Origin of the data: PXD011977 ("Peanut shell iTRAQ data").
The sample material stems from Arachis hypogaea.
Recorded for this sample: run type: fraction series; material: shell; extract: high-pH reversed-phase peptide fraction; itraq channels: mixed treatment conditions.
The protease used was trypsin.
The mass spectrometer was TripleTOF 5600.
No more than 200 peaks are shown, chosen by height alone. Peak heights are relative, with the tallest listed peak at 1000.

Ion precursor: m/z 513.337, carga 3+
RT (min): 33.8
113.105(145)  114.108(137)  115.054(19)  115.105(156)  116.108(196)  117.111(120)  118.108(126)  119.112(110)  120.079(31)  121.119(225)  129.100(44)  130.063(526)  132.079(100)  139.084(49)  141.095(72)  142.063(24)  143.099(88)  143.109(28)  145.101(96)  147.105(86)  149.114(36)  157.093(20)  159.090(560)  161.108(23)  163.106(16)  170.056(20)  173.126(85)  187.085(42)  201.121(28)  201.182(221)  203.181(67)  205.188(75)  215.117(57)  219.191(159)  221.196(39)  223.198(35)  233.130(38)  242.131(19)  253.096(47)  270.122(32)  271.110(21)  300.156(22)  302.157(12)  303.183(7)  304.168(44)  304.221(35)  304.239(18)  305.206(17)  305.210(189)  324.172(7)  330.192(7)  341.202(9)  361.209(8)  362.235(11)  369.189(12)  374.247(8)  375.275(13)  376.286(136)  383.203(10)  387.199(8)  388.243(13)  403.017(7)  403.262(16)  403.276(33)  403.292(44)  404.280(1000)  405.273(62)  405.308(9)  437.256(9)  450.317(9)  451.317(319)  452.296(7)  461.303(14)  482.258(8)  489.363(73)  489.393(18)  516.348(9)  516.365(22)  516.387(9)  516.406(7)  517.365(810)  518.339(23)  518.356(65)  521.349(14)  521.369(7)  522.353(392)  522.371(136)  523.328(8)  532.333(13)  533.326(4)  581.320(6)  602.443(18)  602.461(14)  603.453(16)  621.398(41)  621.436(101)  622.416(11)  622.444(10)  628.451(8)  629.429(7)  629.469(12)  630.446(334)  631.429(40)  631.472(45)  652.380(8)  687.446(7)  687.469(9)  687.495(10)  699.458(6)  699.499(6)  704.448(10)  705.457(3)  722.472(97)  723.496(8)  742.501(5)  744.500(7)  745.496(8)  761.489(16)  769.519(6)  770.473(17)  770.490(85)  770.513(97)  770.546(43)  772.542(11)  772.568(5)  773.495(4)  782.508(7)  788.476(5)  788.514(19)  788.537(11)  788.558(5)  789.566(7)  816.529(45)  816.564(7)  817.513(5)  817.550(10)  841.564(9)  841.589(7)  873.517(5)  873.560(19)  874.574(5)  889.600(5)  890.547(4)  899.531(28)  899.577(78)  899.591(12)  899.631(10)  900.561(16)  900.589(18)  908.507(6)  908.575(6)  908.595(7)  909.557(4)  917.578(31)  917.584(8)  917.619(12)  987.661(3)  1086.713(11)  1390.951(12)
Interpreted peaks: 451.317 is y1, 522.353 is y2, 722.472 is y4, 404.280 is b1, 517.365 is b2, 630.446 is b3, 816.529 is b4, 917.578 is b5, 704.448 is y4-H2O, 890.547 is y5-H2O, 899.577 is b5-H2O, 376.286 is a1, 489.363 is a2, 602.461 is a3, 788.537 is a4, 201.121 is int(TV), 369.189 is int(WTV-H2O), 387.199 is int(WTV), 159.090 is imm W, 305.210 is whole tag, 113.105 is tag reporter, 114.108 is tag reporter, 115.105 is tag reporter, 116.108 is tag reporter, 117.111 is tag reporter, 118.108 is tag reporter, 119.112 is tag reporter, 121.119 is tag reporter, 705.457 is y4-H2O 13C
Peptide candidates:
- (+304.21)-VIIWTVAK(+304.21) (99%)
Monoisotopic mass: 1536.9853 Da; Stretches of unproven order: none